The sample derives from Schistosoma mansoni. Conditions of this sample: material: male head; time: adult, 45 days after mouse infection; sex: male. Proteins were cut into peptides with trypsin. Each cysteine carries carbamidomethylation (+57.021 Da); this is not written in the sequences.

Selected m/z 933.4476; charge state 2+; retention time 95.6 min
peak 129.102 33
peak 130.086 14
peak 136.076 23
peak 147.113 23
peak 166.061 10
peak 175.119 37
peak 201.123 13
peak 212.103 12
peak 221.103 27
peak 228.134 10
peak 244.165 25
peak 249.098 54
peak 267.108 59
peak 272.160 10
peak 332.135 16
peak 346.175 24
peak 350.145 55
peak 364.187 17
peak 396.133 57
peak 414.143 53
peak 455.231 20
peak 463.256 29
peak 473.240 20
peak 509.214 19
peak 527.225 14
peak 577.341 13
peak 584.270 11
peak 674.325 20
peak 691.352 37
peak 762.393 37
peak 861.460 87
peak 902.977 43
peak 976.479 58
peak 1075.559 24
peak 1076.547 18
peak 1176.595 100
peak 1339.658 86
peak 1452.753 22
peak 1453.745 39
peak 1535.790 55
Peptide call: EHM(ox)IYTVDVAPNFASR - confident, 99%
Monoisotopic mass: 1864.8778 Da
Precursor error: +1.5 ppm
Matched intensity: 76%
Bonds covered: 10 of 15
Protein match: Peptidase_M16 domain-containing protein (A0A5K4FD16)
Order taken from the database: E1-H2, P11-S15
Annotation: 136.076 imm(Y) | 175.119 y1 | 201.123 TV internal | 212.103 PN internal | 249.098 b2-H2O | 267.108 b2 | 346.175 YTV-H2O internal | 350.145 b3-CH4SO | 364.187 YTV internal | 396.133 b3-H2O | 414.143 b3 | 509.214 b4-H2O | 527.225 b4 | 674.325 y6-NH3 | 691.352 y6 | 762.393 y7 | 861.460 y8 | 976.479 y9 | 1075.559 y10 | 1176.595 y11 | 1339.658 y12 | 1452.753 y13 | 1453.745 y13 isotope | 1535.790 y14-CH4SO